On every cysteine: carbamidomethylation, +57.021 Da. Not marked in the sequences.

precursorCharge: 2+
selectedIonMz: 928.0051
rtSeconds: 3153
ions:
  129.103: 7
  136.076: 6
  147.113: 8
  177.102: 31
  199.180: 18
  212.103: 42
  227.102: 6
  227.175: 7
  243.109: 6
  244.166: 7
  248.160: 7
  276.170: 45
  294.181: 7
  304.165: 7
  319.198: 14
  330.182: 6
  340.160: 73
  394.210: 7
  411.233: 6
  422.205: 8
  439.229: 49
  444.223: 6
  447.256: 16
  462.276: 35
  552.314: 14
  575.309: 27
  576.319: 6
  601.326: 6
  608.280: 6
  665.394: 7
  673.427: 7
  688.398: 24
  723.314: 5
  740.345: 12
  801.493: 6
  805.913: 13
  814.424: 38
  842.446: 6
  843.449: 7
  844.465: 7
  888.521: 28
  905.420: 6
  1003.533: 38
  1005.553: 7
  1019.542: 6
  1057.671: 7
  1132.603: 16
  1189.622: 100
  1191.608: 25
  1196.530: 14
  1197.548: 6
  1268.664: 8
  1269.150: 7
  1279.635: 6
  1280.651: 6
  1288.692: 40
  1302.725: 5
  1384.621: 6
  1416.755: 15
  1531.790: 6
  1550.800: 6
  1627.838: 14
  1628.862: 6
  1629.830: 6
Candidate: LLPNQVWDSIIQQATK via the M+1 peak
Match probability: 0.90
Formula: C84H136N22O25
Source protein: Exportin-1 (XPO1, O14980)
Residues: 659-674
Residues the ladder does not order: P3-N4
Peak identities: y1-H2O = 129.103, y1 = 147.113, a2 = 199.180, internal PN = 212.103, b2 = 227.175, internal NQ = 243.109, y2 = 248.160, y3 = 319.198, internal PNQ = 340.160, internal PNQV = 439.229, y4 = 447.256, y5 = 575.309, b6 = 665.394, y6 = 688.398, y7 = 801.493, y14-NH3^2 = 805.913, y14^2 = 814.424, y8 = 888.521, y9 = 1003.533, y10 = 1189.622, y11 = 1288.692, y12 = 1416.755, y14 = 1627.838

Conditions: Material from Homo sapiens was analysed. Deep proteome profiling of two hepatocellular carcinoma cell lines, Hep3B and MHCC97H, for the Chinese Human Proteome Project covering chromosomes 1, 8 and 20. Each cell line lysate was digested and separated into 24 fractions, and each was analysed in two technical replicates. Sample conditions: run type: fraction series; strain: Hep3B; material: cells; health: hepatocellular carcinoma; method: Q Exactive, data-dependent LC-MS/MS; fraction: fraction 20. Which fragmentation method? HCD.